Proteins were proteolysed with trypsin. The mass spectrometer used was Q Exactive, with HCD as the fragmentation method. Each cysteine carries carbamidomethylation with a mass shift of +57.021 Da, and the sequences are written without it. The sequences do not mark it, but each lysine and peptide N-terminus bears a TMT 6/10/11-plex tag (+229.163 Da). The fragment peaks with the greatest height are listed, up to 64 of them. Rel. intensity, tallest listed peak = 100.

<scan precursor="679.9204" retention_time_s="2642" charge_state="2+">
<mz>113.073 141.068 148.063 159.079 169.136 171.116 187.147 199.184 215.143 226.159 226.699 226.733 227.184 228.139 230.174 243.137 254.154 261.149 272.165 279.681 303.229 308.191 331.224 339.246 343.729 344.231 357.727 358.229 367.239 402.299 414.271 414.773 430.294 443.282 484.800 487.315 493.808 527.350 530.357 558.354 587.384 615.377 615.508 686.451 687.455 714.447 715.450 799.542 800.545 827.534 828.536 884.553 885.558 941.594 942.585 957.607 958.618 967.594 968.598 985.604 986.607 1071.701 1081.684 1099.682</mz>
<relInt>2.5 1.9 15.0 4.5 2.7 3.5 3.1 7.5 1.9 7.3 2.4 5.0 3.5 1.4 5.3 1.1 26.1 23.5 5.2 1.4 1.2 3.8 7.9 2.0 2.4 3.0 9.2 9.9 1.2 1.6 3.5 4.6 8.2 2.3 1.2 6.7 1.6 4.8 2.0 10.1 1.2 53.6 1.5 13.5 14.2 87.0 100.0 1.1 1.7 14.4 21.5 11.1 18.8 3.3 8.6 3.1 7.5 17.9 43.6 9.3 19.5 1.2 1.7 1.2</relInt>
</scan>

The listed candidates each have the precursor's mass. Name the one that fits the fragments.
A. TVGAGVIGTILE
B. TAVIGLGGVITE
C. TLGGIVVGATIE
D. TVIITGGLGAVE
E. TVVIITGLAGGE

Option A. Match counts for b and y ions: 11 for A, 2 for B, 4 for C, 3 for D and 3 for E.

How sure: confident, 99%
Fragment assignments: 714.447 is b6 | 615.377 is b5 | 254.154 is int. IGT-H2O | 261.149 is y2 | 967.594 is b9-H2O | 148.063 is y1 | 827.534 is b7 | 686.451 is a6 | 884.553 is b8 | 558.354 is b4 | 985.604 is b9 | 430.294 is b2 | 331.224 is b1 | 199.184 is int. IL-CO | 487.315 is b3 | 230.174 is whole tag | 272.165 is int. IGT | 159.079 is int. GT | 227.184 is int. IL | 171.116 is int. IG | 187.147 is int. TI-CO | 957.607 is a9 | 530.357 is a4 | 215.143 is int. TI | 141.068 is int. GT-H2O | 402.299 is a2 | 228.139 is int. VGA | 587.384 is a5 | 303.229 is a1 | 243.137 is y2-H2O | 799.542 is a7